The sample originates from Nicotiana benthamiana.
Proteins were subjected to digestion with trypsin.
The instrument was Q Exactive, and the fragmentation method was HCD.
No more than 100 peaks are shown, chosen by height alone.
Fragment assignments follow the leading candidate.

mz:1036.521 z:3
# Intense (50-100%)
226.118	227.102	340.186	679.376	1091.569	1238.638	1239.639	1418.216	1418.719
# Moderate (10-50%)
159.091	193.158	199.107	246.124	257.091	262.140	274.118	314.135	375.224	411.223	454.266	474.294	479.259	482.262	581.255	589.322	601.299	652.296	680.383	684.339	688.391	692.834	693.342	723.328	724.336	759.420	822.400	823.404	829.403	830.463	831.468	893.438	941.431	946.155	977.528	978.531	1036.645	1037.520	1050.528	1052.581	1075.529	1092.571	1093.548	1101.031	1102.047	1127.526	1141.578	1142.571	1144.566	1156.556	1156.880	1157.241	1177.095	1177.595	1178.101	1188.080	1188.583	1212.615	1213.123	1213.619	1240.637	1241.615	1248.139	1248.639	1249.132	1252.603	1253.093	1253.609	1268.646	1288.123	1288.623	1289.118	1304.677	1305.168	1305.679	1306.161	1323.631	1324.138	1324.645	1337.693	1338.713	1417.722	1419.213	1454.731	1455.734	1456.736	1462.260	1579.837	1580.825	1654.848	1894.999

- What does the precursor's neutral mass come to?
  Multiplying (m/z − 1.00728) by 3 gives a neutral mass of 3106.541 Da.

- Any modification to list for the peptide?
  Yes. On the peptide: carbamidomethylation on C9.

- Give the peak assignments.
  262.140 y2 +DK, 375.224 y3 +L, 474.294 y4 +V, 589.322 y5 +D, 688.391 y6 +V, 759.420 y7 +A, 830.463 y8 +A, 977.528 y9 +F, 1091.569 y10 +N, 1238.638 y11 +F, 1337.693 y12 +V, 1579.837 y14 +EI, 1141.578 y19^2, 1177.095 y20^2 +A, 1212.615 y21^2 +A, 1248.139 y22^2 +A, 1304.677 y23^2 +L, 1417.722 y25^2 +PE, 274.118 b2 +WS, 684.339 b6, 246.124 a2, 314.135 int. SPE, 340.186 int. PEL, 411.223 int. PELA, 482.262 int. PELAA, 159.091 imm W, 831.468 y8 M+1, 978.531 y9 M+1, 1092.571 y10 M+1, 1177.595 y20^2 M+1, 1178.101 y20^2 M+2, 1213.123 y21^2 M+1, 1213.619 y21^2 M+2, 1239.639 y11 M+1, 1240.637 y11 M+2, 1248.639 y22^2 M+1, 1249.132 y22^2 M+2, 1305.168 y23^2 M+1, 1305.679 y23^2 M+2, 1418.216 y25^2 M+1, 1418.719 y25^2 M+2, 1419.213 y25^2 M+3

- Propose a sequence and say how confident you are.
  WSPELAAAC[+57.0215]EVWKEIVFNFAAVDVLDK
Probability correct: 99%

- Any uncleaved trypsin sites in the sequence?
  Yes, 1: after K13.

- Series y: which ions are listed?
  y2, y3, y4, y5, y6, y7, y8, y9, y10, y11, y12, y14, y19, y20, y21, y22, y23 and y25.

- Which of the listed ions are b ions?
  b2 and b6.

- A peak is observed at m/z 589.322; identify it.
  The ion at m/z 589.322 is y5, corresponding to the last 5 residues (DVLDK), charge 1+.